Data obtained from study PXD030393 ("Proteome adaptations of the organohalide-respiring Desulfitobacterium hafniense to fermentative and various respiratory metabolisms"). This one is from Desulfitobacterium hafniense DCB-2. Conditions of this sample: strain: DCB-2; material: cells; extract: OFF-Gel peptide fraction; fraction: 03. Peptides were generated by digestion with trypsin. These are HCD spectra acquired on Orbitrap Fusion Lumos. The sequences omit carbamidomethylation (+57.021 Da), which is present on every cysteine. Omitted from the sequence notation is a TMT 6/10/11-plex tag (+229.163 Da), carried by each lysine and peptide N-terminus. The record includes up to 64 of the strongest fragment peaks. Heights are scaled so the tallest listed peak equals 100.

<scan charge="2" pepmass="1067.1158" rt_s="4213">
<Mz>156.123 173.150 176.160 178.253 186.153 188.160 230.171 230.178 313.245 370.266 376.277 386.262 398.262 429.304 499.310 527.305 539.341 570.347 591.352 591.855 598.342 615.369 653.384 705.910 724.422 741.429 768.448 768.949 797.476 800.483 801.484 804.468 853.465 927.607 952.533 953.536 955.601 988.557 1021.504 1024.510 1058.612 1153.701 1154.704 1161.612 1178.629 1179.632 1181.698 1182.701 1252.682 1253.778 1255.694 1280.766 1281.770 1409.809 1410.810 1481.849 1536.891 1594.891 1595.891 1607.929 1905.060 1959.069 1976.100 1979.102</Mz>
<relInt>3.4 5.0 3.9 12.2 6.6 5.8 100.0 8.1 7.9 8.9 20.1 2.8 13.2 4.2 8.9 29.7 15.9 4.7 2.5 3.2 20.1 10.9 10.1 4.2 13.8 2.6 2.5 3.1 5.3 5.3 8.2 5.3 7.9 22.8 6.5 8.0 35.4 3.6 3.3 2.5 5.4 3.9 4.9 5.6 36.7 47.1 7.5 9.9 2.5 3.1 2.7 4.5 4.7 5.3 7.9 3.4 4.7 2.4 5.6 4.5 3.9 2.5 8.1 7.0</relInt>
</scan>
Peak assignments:
230.17 → tag ion
370.27 → a2+
376.28 → y1+
398.26 → b2+
429.30 → internal-AK
499.31 → a3+
527.31 → b3+
539.34 → y2+
570.35 → a4+
591.35 → b7++
591.86 → b7++ isotope
598.34 → b4+
653.38 → y3+
724.42 → y4+
768.45 → y9++
768.95 → y9++ isotope
853.47 → y5+
927.61 → a5+
952.53 → y6+
955.60 → b5+
1153.70 → a7+
1154.70 → a7+ isotope
1161.61 → y8-NH3+
1178.63 → y8+
1179.63 → y8+ isotope
1181.70 → b7+
1182.70 → b7+ isotope
1280.77 → b8+
1281.77 → b8+ isotope
1409.81 → b9+
1410.81 → b9+ isotope
1594.89 → b11+
Match: PAEAKPEVEANYK, very high, 99%
Calculated mass: 2132.2086 Da | Precursor error: +4.0 ppm | Explained intensity: 74% | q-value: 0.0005 | From protein: Urocanate reductase (Dhaf_4309, B8FUP4) | Protein positions: 501-513 | Protein's organism: Desulfitobacterium hafniense | Observed mass: 2132.217 Da